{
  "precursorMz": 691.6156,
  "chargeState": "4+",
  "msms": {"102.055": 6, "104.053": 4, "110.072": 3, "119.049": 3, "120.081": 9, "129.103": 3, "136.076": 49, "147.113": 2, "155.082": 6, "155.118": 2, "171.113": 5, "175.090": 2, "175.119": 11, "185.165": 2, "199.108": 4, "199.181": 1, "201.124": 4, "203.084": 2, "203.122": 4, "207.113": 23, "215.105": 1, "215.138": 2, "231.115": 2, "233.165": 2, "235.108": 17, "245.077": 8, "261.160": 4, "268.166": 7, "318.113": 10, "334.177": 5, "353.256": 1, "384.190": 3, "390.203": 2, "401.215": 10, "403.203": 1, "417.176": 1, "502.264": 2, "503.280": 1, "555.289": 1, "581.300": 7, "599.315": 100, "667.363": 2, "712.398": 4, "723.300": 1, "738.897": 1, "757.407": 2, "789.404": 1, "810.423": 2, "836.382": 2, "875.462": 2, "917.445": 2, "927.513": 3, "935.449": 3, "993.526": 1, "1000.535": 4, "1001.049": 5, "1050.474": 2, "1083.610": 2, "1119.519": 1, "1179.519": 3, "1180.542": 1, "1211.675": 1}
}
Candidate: SFVMADLPGLIE[Methyl]GAHQGVGLGHQFLR 0.40
Assignments:
y1 175.119
y6 757.407
y8 927.513
y10 1083.610
y11 1211.675
y14++ 738.897
y15++ 810.423
y19++ 1000.535
y19+++ 667.363
b2 235.108
b3 334.177
a2 207.113
LPG internal 268.166
MAD internal 318.113
imm(M) 104.053
imm(H) 110.072
imm(F) 120.081

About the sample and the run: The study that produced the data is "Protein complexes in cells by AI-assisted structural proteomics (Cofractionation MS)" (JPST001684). The sample originates from Bacillus subtilis subsp. subtilis str. 168. Sample details: strain: 168. The protease used was trypsin. The measurements were made on Q Exactive.